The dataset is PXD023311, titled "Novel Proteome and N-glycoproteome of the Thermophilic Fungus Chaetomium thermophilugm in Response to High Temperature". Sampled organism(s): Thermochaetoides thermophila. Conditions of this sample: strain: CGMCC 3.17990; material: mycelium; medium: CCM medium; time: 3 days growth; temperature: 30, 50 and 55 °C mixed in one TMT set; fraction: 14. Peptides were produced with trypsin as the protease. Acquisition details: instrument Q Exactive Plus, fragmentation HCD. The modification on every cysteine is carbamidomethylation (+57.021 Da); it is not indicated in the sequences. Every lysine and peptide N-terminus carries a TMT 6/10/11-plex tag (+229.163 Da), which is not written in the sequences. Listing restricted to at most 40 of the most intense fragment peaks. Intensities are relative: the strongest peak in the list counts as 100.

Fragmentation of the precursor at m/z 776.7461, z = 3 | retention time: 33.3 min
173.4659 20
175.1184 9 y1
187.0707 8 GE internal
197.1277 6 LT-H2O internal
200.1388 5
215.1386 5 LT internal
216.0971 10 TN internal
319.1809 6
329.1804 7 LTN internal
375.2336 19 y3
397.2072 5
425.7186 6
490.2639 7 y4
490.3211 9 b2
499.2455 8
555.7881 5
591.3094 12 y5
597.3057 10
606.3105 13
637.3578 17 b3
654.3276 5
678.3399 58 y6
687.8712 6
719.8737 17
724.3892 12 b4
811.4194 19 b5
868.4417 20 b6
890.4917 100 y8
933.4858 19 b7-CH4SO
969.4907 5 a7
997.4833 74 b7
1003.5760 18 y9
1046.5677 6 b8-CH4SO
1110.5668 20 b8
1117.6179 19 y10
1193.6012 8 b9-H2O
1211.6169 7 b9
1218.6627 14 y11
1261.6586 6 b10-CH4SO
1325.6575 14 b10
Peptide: FLM[Oxidation]SSGELTNILVSTDVTR
Match confidence: almost certain
Mods: oxidation on M3 | Explained intensity: 83% | Bonds covered: 15 of 18 | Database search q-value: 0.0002 | From protein: Rab GDP dissociation inhibitor (CTHT_0029670, G0S8F2) | Organism: Chaetomium thermophilum